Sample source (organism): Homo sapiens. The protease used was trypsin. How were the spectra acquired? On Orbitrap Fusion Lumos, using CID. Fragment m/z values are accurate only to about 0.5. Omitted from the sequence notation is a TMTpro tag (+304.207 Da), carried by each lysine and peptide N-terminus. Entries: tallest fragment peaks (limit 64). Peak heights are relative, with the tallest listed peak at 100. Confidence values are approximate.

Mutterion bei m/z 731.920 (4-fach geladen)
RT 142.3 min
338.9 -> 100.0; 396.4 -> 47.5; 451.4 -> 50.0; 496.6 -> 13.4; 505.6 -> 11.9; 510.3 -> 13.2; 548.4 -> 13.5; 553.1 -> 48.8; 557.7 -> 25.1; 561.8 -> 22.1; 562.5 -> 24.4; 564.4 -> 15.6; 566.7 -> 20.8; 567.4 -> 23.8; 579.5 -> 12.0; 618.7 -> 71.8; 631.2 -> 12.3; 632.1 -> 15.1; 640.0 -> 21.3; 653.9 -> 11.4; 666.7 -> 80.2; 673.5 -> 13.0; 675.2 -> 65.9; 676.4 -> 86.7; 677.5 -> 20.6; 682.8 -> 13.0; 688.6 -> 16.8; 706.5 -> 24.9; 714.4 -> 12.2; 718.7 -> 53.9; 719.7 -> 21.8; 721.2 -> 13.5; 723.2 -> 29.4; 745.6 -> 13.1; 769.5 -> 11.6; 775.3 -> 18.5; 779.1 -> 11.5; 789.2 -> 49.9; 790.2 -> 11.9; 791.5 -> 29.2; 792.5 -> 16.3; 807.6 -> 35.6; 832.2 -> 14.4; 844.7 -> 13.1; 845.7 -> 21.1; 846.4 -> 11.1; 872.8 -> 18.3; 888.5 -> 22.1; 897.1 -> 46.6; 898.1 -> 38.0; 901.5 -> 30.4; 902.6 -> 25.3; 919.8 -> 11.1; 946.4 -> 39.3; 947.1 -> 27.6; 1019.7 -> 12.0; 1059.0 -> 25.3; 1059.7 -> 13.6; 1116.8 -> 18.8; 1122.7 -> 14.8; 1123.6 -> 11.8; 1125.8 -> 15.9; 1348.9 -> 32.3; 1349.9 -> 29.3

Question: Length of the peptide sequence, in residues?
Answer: It has 21 residues.

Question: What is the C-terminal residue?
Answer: K, that is, lysine.

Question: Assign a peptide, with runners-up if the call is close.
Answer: IFTLETILISNNQVGSVDPQK 99%

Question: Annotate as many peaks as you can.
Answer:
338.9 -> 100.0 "y3²⁺"; 396.4 -> 47.5 "y4²⁺"; 451.4 -> 50.0 "y1"; 496.6 -> 13.4 "none"; 505.6 -> 11.9 "none"; 510.3 -> 13.2 "none"; 548.4 -> 13.5 "none"; 553.1 -> 48.8 "none"; 557.7 -> 25.1 "none"; 561.8 -> 22.1 "none"; 562.5 -> 24.4 "none"; 564.4 -> 15.6 "none"; 566.7 -> 20.8 "none"; 567.4 -> 23.8 "y8²⁺"; 579.5 -> 12.0 "y2"; 618.7 -> 71.8 "none"; 631.2 -> 12.3 "none"; 632.1 -> 15.1 "none"; 640.0 -> 21.3 "none"; 653.9 -> 11.4 "none"; 666.7 -> 80.2 "none"; 673.5 -> 13.0 "none"; 675.2 -> 65.9 "none"; 676.4 -> 86.7 "y3"; 677.5 -> 20.6 "y3 M+1"; 682.8 -> 13.0 "none"; 688.6 -> 16.8 "y10²⁺"; 706.5 -> 24.9 "none"; 714.4 -> 12.2 "none"; 718.7 -> 53.9 "b10²⁺"; 719.7 -> 21.8 "none"; 721.2 -> 13.5 "none"; 723.2 -> 29.4 "none"; 745.6 -> 13.1 "y11²⁺"; 769.5 -> 11.6 "none"; 775.3 -> 18.5 "none"; 779.1 -> 11.5 "none"; 789.2 -> 49.9 "y12²⁺"; 790.2 -> 11.9 "none"; 791.5 -> 29.2 "y4"; 792.5 -> 16.3 "y4 M+1"; 807.6 -> 35.6 "none"; 832.2 -> 14.4 "none"; 844.7 -> 13.1 "none"; 845.7 -> 21.1 "y13²⁺"; 846.4 -> 11.1 "none"; 872.8 -> 18.3 "none"; 888.5 -> 22.1 "none"; 897.1 -> 46.6 "none"; 898.1 -> 38.0 "none"; 901.5 -> 30.4 "none"; 902.6 -> 25.3 "none"; 919.8 -> 11.1 "none"; 946.4 -> 39.3 "b14²⁺"; 947.1 -> 27.6 "none"; 1019.7 -> 12.0 "none"; 1059.0 -> 25.3 "none"; 1059.7 -> 13.6 "none"; 1116.8 -> 18.8 "none"; 1122.7 -> 14.8 "b7"; 1123.6 -> 11.8 "b7 M+1"; 1125.8 -> 15.9 "none"; 1348.9 -> 32.3 "b9"; 1349.9 -> 29.3 "b9 M+1"